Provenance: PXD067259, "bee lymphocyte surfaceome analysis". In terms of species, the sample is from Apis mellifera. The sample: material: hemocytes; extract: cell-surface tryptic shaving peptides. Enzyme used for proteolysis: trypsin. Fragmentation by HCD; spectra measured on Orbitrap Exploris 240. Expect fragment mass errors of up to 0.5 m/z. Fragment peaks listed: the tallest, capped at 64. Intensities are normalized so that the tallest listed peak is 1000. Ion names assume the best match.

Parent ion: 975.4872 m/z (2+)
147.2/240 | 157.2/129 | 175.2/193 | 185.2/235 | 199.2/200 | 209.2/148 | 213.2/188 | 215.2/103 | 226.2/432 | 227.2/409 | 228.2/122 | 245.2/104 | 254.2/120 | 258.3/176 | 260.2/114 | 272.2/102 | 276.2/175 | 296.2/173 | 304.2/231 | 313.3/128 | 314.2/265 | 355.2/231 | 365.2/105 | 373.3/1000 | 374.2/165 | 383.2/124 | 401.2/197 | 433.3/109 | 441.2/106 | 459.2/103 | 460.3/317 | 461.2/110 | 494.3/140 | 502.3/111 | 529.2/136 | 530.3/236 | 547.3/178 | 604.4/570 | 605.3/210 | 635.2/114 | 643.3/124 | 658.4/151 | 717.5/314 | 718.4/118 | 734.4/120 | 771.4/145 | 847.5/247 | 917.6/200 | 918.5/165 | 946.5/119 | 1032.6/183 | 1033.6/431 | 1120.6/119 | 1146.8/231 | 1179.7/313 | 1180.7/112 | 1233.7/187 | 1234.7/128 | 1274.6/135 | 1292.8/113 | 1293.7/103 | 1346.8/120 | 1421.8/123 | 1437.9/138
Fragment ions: [(147.2, "y1+"), (209.2, "b2-NH3+"), (226.2, "b2+"), (276.2, "y2+"), (296.2, "b3-NH3+"), (313.3, "b3+"), (373.3, "y3+"), (374.2, "y3+ M+1"), (383.2, "b4-NH3+"), (459.2, "y9++"), (460.3, "y4+"), (461.2, "y4+ M+1"), (529.2, "b5+"), (530.3, "y5-NH3+"), (547.3, "y5+"), (604.4, "y6+"), (605.3, "y6+ M+1"), (658.4, "b6+"), (717.5, "y7+"), (718.4, "y7+ M+1"), (771.4, "b7+"), (917.6, "y9+"), (1032.6, "y10+"), (1033.6, "b9+"), (1120.6, "b10+"), (1179.7, "y11+"), (1180.7, "y11+ M+1"), (1233.7, "b11+"), (1234.7, "b11+ M+1"), (1292.8, "y12+"), (1293.7, "y12+ M+1"), (1346.8, "b12+"), (1421.8, "y13+")]
Sequence: KPSSEELFDSLIGSSPEK
How sure: 99%
Modifications: none | Molecular formula: C85H136N20O32 | Matched intensity: 59% | Protein match: DNA topoisomerase 2 (LOC724215, A0A7M7L0L6) | Protein positions: 1392-1409